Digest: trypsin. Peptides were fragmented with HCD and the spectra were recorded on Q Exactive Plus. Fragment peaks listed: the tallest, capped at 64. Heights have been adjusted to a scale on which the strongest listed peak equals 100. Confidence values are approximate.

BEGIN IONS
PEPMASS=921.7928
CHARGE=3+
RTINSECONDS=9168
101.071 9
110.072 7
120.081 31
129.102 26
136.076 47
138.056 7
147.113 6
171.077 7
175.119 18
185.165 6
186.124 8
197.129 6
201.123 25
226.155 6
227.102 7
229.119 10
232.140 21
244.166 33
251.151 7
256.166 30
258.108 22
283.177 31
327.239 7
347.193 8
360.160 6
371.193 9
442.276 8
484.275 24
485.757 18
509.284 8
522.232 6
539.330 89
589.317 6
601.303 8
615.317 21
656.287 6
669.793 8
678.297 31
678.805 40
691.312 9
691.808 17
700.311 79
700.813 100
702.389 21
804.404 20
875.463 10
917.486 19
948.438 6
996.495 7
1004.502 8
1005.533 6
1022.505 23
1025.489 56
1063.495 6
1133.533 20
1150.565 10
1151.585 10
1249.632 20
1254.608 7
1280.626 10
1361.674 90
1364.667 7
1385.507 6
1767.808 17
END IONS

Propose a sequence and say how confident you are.
AAIVEMVPGKPMC[Carbamidomethyl]VESFSQYPPLGR - 99%

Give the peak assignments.
  101.071 imm. Q
  120.081 imm. F
  136.076 imm. Y
  175.119 y1
  186.124 internal GK
  197.129 internal VP
  201.123 internal VE-CO
  226.155 internal KP
  229.119 internal VE
  232.140 y2
  256.166 b3
  283.177 internal PGK
  360.160 internal VEM
  442.276 y4
  484.275 b5
  539.330 y5
  615.317 b6
  702.389 y6
  917.486 y8
  1025.489 y18(2+)
  1151.585 y10
  1254.608 y22(2+)
  1280.626 y11
  1361.674 y12-H2O
  1767.808 y15

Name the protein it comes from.
Elongation factor 1-alpha 2 (EEF1A2, Q05639), residues 399 to 423.

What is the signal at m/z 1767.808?
The ion y15 gives the peak at m/z 1767.808; it corresponds to the last 15 residues (PMCVESFSQYPPLGR), charge 1+.

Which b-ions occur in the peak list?
b3, b5 and b6.